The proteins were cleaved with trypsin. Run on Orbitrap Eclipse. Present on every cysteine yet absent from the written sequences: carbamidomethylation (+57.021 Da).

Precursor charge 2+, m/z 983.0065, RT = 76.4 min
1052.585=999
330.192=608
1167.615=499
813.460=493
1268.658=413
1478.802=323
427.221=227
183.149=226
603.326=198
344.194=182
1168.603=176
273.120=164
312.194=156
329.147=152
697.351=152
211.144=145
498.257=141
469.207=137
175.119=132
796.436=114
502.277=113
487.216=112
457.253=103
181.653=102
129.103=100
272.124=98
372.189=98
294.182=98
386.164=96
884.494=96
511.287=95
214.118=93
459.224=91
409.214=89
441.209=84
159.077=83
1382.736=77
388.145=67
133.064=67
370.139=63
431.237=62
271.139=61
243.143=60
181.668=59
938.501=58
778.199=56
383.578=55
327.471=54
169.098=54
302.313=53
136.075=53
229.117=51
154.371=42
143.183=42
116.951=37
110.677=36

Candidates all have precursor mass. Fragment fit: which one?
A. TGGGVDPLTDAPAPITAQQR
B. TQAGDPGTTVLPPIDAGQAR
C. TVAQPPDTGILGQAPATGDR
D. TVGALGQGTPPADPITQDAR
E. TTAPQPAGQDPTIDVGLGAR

A

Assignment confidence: 98%
Peak annotations: b2 at 159.08; internal AP at 169.10; y1 at 175.12; internal PL-CO at 183.15; internal PL at 211.14; internal GGV at 214.12; internal GGGV at 271.14; internal GVD at 272.12; b4 at 273.12; internal PLT-H2O at 294.18; internal PLT at 312.19; internal GGVD at 329.15; a5 at 344.19; b5 at 372.19; internal DPLT at 427.22; y3 at 431.24; a6 at 459.22; b6-H2O at 469.21; b6 at 487.22; internal PLTDA at 498.26; y4 at 502.28; internal PITAQ at 511.29; y5 at 603.33; b8 at 697.35; y7-NH3 at 796.44; y7 at 813.46; y8 at 884.49; y10 at 1052.59; y11 at 1167.62; y12 at 1268.66; y14 at 1478.80